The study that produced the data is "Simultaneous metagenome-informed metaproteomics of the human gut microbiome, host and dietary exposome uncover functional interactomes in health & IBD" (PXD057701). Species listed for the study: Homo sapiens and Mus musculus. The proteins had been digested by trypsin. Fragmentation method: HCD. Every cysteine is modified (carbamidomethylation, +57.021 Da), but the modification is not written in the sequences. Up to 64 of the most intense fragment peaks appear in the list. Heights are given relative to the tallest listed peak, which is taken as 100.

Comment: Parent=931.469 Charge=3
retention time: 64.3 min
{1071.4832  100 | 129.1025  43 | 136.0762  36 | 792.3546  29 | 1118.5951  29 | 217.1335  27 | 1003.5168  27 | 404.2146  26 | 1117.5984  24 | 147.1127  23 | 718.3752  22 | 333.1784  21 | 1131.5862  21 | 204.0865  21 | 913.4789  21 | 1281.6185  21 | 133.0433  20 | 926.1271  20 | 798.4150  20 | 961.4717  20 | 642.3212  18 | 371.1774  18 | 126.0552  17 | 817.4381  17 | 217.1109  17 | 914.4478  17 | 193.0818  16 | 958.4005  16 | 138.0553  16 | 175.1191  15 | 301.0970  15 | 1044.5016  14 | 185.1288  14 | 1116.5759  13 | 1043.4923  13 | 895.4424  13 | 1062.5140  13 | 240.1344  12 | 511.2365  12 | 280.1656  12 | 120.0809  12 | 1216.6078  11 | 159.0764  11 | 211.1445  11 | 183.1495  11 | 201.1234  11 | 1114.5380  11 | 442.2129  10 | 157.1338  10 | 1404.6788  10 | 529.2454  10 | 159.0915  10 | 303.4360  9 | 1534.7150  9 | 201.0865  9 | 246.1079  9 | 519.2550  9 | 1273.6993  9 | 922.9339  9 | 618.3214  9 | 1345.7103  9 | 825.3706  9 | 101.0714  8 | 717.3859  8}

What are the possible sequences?
LRAEGDGVYTLNDEKQWVNTVAGEK (99%)

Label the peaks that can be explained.
ion	m/z
y(1)+	147.1127
y(3)+	333.1784
y(4)+	404.2146
y(7)+	718.3752
y(8)+	817.4381
y(9)+	1003.5168
y(10)+	1131.5862
b(6)+	642.3212
b(8)+	798.4150
b(9)+	961.4717
b(10)+	1062.5140
b(13)+	1404.6788
b(16)++	895.4424
y(1)-H2O+	129.1025
y(10)-NH3+	1114.5380
b(10)-H2O+	1044.5016
immonium Q	101.0714
immonium Y	136.0762
immonium W	159.0915